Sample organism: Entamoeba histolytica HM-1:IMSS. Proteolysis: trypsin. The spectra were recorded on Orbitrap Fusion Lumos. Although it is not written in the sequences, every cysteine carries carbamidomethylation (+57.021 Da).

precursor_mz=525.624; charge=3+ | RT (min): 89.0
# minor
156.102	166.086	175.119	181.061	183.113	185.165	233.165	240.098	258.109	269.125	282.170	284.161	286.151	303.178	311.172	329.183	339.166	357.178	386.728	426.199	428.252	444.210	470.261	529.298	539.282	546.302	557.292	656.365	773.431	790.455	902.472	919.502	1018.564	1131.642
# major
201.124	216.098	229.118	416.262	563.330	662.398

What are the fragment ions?
175.119 (y(1) +R) | 303.178 (y(2) +Q) | 416.262 (y(3) +I) | 563.330 (y(4) +F) | 282.170 (y(4) 2+) | 662.398 (y(5) +V) | 790.455 (y(6) +Q) | 919.502 (y(7) +E) | 1018.564 (y(8) +V) | 1131.642 (y(9) +I) | 229.118 (b(2) +DI) | 444.210 (b(4) +SQ) | 557.292 (b(5) +I) | 656.365 (b(6) +V) | 286.151 (y(2)-NH3) | 546.302 (y(4)-NH3) | 773.431 (y(6)-NH3) | 902.472 (y(7)-NH3) | 426.199 (b(4)-H2O) | 539.282 (b(5)-H2O) | 201.124 (a(2)) | 529.298 (a(5)) | 216.098 (internal SQ) | 240.098 (internal EQ-H2O) | 258.109 (internal EQ) | 311.172 (internal ISQ-H2O) | 329.183 (internal ISQ) | 339.166 (internal VEQ-H2O) | 357.178 (internal VEQ) | 428.252 (internal SQIV) | 470.261 (internal QIVE)

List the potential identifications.
DISQIVEQVFIQR
Confidence: 0.98

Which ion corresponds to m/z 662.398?
Peak m/z 662.398 -> y(5): the last 5 residues (VFIQR), charge 1+.